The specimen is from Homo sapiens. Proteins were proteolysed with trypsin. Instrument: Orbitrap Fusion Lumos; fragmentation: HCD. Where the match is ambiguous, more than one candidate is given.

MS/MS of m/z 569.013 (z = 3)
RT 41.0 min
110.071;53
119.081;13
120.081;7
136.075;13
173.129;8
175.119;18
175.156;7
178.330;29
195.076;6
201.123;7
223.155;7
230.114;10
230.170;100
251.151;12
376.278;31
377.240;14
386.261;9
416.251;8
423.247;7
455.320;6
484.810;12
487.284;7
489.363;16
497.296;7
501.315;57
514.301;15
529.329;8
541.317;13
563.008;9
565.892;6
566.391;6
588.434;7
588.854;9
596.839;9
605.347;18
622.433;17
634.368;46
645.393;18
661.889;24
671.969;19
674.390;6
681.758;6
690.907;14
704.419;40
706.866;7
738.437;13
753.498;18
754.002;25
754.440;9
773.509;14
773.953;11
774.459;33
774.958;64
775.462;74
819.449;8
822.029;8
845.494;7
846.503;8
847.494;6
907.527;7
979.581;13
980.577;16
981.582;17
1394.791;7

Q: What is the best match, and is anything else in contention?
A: [+229.1629]-WIK[+229.1629]DGPSSK[+229.1629] [0.99]

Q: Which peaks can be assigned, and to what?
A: y2-H2O^2 = 223.16 | whole tag = 230.17 | y1 = 376.28 | b1 = 416.25 | b4^2 = 501.32 | b2 = 529.33 | precursor-H2O^3 = 563.01 | y7^2 = 588.85 | y8^2 = 645.39 | y5 = 704.42 | y6 = 819.45

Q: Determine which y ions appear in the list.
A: y1, y5, y6, y7 and y8.

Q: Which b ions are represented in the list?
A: b1, b2 and b4.

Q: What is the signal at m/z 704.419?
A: m/z 704.419 is labelled y5, which refers to the last 5 residues (GPSSK), charge 1+.